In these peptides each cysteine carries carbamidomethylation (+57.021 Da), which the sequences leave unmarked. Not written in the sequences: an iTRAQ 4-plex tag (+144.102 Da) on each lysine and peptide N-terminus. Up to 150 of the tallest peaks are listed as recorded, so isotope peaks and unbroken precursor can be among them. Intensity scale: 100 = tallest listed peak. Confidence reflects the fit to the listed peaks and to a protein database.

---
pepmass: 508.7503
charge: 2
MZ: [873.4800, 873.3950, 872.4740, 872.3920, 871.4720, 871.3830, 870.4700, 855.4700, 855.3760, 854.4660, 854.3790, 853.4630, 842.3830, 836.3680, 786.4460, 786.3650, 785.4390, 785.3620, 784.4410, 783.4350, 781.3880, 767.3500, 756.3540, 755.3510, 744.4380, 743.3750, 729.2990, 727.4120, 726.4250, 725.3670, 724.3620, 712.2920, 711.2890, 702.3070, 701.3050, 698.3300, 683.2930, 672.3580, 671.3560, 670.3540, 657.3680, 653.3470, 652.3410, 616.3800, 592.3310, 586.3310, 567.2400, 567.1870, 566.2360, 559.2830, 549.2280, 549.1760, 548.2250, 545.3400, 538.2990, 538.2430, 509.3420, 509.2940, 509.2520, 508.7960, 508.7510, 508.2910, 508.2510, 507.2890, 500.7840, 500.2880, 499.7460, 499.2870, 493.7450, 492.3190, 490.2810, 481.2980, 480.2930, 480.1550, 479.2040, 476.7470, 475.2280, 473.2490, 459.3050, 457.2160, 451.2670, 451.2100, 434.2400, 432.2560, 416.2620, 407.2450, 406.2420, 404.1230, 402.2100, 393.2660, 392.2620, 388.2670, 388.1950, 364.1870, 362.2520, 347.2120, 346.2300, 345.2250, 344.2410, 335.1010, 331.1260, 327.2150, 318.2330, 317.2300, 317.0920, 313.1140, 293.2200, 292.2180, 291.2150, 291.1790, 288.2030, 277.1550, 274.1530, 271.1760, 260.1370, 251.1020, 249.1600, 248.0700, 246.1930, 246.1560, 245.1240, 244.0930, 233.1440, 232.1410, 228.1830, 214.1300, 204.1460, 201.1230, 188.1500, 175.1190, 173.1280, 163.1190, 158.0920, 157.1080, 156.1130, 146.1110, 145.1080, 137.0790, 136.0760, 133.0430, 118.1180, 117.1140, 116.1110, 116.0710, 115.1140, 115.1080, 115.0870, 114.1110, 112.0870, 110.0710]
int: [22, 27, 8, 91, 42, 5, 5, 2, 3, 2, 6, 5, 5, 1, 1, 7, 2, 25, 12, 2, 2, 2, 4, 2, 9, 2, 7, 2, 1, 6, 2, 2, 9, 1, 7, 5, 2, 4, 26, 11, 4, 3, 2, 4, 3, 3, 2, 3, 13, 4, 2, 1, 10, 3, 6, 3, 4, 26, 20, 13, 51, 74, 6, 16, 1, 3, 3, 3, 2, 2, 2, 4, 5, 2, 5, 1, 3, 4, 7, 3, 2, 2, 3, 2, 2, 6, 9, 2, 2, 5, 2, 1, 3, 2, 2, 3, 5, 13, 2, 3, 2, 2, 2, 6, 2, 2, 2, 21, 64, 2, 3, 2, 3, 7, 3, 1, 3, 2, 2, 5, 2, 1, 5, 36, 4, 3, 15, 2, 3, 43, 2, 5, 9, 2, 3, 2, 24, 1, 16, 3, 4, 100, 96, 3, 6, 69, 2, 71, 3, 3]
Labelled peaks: y(1)+ +R 175.12, y(2)+ +L 288.20, y(3)+ +Y 451.27, y(4)+ +S 538.30, y(5)+ +C 698.33, y(6)+ +S 785.36, b(1)+ +S 232.14, b(3)+ +SC 479.20, b(4)+ +S 566.24, b(5)+ +Y 729.30, b(6)+ +L 842.38, y(1)-H2O+ 157.11, y(1)-NH3+ 158.09, y(2)-NH3+ 271.18, y(3)-NH3+ 434.24, y(6)-H2O+ 767.35, b(4)-H2O+ 548.23, b(5)-H2O+ 711.29, a(1)+ 204.15, a(2)+ 291.18, a(3)+ 451.21, a(4)+ 538.24, a(5)+ 701.31, precursor-H2O++ 499.75, precursor++ 508.75, internal-SCS-H2O 317.09, internal-SCS 335.10, internal-SYL 364.19, immonium R-NH3 112.09, immonium C(cam) 133.04, immonium Y 136.08, cleaved tag 145.11, reporter 114.11, reporter 115.11, reporter 115.11, reporter 116.11, reporter 117.11, reporter iso1 118.12, immonium Y iso1 137.08, cleaved tag iso1 146.11, b(1)+ iso1 233.14, precursor++ iso1 509.25, b(4)-H2O+ iso1 549.23, b(4)+ iso1 567.24, a(5)+ iso1 702.31, b(5)-H2O+ iso1 712.29, y(6)+ iso1 786.37
Proposed sequence: SSCSYLR [high, 99%]
Formula: C39[13C]3H69N12[15N]O14S
Share of listed intensity explained: 49%
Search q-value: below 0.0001
Source protein: Cation channel sperm-associated auxiliary subunit beta (Catsperb, A2RTF1)
Location: 829-835
Taxon: Mus musculus
Observed mass: 1015.486 Da
Residues whose order the peaks leave open: none

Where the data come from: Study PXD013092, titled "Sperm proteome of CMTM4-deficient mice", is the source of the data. This one is from Mus musculus. Recorded for this sample: material: sperm; itraq mix: Cmtm4 knockout and wild type. Digestion enzyme: trypsin. Acquisition instrument: Q Exactive.